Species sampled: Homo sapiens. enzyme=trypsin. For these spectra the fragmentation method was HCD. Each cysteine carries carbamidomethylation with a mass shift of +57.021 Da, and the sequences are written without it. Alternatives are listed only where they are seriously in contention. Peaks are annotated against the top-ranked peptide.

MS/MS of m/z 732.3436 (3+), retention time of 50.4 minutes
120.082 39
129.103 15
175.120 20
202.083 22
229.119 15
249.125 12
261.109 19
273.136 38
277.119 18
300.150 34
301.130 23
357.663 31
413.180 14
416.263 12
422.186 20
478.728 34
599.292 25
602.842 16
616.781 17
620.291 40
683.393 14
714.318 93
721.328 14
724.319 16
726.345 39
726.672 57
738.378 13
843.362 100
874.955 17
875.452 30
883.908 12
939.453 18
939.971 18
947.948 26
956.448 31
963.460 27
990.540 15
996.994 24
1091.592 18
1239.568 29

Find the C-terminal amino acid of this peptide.
The residue is arginine (R).

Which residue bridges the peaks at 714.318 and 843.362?
Measured gap 129.044 versus residue mass 129.043: a match to glutamate (E).

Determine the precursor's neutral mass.
Neutral mass: 2194.009 Da; formula: (m/z − 1.00728) × 3.

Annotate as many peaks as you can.
175.120: y1 +R, 599.292: y5, 300.150: y5^2, 714.318: y6 +N[Deamidated], 357.663: y6^2, 843.362: y7 +E, 422.186: y7^2, 956.448: y8 +I, 478.728: y8^2, 616.781: y10^2 +FE, 883.908: y14^2, 947.948: y15^2 +K, 301.130: b2 +NW, 721.328: b5 +KEY, 963.460: b7 +LE, 1239.568: b9 +FE, 620.291: b9^2, 413.180: y7-H2O^2, 273.136: a2, 726.345: parent-H2O^3, 726.672: parent-NH3^3, 249.125: internal EF-CO, 277.119: internal EF, 120.082: immonium F

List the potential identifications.
- NWKEYLEFEIEN[Deamidated]GTHER (99%)

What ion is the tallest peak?
For m/z 843.362, the assignment is y7: the last 7 residues (ENGTHER), charge 1+.

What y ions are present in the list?
y1, y5, y6, y7, y8, y10, y14 and y15.

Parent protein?
Pre-mRNA-processing factor 39 (PRPF39, Q86UA1), residues 355 to 371.